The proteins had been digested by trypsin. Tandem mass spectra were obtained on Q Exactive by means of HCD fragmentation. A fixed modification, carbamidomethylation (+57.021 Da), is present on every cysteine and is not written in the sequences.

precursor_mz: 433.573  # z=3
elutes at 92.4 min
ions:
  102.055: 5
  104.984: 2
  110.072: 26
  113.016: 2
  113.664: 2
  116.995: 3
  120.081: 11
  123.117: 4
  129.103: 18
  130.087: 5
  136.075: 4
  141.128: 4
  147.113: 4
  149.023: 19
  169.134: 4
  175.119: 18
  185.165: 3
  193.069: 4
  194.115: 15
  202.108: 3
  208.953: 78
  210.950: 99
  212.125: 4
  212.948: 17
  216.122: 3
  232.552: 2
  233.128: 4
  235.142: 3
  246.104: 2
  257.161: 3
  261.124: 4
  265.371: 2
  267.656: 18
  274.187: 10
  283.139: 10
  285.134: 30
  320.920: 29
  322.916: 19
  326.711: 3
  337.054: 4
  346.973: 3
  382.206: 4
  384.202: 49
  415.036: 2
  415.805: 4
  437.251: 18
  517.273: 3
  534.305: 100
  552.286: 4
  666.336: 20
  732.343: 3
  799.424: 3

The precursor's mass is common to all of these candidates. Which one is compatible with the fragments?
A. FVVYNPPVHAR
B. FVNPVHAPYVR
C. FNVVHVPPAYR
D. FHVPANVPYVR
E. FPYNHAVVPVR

Result: D, FHVPANVPYVR.

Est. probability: 0.99
Peaks accounted for: 110.072 -> imm(H), 120.081 -> imm(F), 136.075 -> imm(Y), 175.119 -> y1, 233.128 -> internal PY-CO, 257.161 -> y2-NH3, 261.124 -> internal PY, 267.656 -> y4²⁺, 274.187 -> y2, 283.139 -> internal PAN, 285.134 -> b2, 382.206 -> internal VPAN, 384.202 -> b3, 437.251 -> y3, 517.273 -> y4-NH3, 534.305 -> y4, 552.286 -> b5, 666.336 -> b6